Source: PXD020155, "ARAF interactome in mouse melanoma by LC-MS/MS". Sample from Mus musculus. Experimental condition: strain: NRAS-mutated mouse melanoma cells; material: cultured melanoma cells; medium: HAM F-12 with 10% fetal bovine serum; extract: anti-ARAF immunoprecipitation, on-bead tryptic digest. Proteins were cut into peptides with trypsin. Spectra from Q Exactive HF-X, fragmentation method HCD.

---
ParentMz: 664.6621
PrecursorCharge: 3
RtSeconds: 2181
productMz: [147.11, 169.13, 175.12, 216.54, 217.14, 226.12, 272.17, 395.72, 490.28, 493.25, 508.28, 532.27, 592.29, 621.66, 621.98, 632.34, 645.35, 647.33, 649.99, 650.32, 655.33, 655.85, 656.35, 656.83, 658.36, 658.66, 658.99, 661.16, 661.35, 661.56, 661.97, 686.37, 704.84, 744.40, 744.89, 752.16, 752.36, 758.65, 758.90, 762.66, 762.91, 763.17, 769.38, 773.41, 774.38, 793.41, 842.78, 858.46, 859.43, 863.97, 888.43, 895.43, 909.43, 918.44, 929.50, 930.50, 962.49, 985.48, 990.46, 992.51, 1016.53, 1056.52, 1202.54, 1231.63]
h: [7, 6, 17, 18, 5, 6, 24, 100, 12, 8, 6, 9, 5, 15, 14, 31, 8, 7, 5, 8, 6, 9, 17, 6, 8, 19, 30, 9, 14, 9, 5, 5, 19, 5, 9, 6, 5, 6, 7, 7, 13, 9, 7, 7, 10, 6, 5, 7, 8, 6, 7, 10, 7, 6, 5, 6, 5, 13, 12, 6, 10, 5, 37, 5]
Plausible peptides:
#1 EANIRSTSMPDSGRPAFR 90%
Mods: none
Calculated mass: 1990.9643 Da
Error: +0.1 ppm
Explained intensity: 43%
Bonds covered: 6 of 17
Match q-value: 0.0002
Protein: Cyclin-dependent kinase 16 (Cdk16, Q04735)
Position in protein: 473-490
Assigned peaks: 175.12 (y1), 490.28 (y4), 395.72 (y7^2+), 704.84 (y13^2+), 859.43 (b8), 990.46 (b9), 1202.54 (b11), 909.43 (b17^2+), 686.37 (y6-NH3), 773.41 (y7-NH3), 888.43 (y8-NH3), 985.48 (y9-NH3), 493.25 (y9-NH3^2+), 774.38 (y14-NH3^2+), 658.66 (prec-H2O^3+), 658.99 (prec-NH3^3+)